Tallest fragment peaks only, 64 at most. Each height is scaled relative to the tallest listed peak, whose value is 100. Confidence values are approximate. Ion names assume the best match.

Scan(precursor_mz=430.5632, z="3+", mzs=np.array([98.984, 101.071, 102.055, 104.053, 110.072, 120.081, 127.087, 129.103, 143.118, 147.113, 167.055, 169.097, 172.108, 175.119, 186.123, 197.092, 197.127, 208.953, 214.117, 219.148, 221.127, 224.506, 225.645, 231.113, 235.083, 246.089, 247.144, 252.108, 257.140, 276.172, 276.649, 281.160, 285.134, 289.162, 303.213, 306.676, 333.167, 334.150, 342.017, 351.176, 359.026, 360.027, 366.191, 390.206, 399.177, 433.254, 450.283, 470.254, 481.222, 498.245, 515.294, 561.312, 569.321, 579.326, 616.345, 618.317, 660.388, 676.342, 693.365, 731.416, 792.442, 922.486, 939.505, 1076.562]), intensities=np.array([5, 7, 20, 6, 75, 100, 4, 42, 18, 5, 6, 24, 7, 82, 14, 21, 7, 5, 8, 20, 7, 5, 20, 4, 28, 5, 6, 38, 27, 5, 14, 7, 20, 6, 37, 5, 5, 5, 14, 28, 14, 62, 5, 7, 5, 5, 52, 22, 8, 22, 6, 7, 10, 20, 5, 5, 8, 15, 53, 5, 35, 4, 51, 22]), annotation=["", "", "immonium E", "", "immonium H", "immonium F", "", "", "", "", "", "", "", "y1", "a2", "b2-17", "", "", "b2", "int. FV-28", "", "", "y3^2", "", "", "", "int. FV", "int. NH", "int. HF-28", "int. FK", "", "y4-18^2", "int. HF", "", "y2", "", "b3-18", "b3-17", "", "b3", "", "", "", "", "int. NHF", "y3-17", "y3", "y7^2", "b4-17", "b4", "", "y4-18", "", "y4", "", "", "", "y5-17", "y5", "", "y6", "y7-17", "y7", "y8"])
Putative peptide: VNHFVNEFKR
Match confidence: confident, 99%
Runners-up: none
Elemental formula: C59H88N18O15 | Share of listed intensity explained: 71% | Backbone bonds with an ion: 8 of 9 | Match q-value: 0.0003 | From protein: Hsp70-like protein (BJF96_g302, A0A2J8E5I6) | Protein's organism: Verticillium dahliae | Peptide ends: one end was not made by the enzyme | Order taken from the database: V1-N2

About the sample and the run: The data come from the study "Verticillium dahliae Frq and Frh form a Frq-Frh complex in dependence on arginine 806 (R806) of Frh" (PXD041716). The sample is from Verticillium dahliae JR2. Recorded for this sample: strain: JR2; material: mycelium; medium: simulated xylem medium; time: 2 days; extract: GFP pull-down eluate. The protease here was trypsin. Instrument of acquisition: Q Exactive HF. These are deconvoluted peaks, so an ion of higher charge, the precursor included, can appear at its 1+ m/z.